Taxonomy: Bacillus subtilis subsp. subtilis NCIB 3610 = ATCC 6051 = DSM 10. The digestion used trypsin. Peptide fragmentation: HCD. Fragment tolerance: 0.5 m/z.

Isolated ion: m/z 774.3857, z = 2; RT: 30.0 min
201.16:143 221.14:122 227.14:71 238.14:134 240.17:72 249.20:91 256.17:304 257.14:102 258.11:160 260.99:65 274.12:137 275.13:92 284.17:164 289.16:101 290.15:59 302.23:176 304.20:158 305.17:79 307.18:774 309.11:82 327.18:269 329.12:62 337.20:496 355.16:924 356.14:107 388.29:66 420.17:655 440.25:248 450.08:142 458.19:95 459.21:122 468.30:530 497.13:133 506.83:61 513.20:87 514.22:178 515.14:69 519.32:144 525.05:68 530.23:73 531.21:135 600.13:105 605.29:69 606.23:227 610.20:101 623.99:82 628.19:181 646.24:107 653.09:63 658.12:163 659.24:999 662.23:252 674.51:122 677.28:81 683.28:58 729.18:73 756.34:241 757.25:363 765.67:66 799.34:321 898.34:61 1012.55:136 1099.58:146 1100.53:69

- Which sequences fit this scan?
    SLTFSNVHGC[Carbamidomethyl]GLQK [0.99]

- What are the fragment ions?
  y7 = 799.34; y6 = 662.23; b3 = 302.23; b3-H2O = 284.17; y10 = 1099.58; b2 = 201.16; a3 = 274.12; y9 = 1012.55; y12 2+ = 674.51; y11 2+ = 623.99; y5 = 605.29; y10 isotope = 1100.53; y3 = 388.29; y9 2+ = 506.83

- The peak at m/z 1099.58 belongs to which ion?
  The ion y10 gives the peak at m/z 1099.58; it corresponds to the last 10 residues (SNVHGCGLQK), charge 1+.

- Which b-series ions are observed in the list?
  b2 and b3.

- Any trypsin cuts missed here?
  No, none.

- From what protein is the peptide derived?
  Nitrogen regulatory PII-like protein (nrgB, Q07428), residues 31 to 44.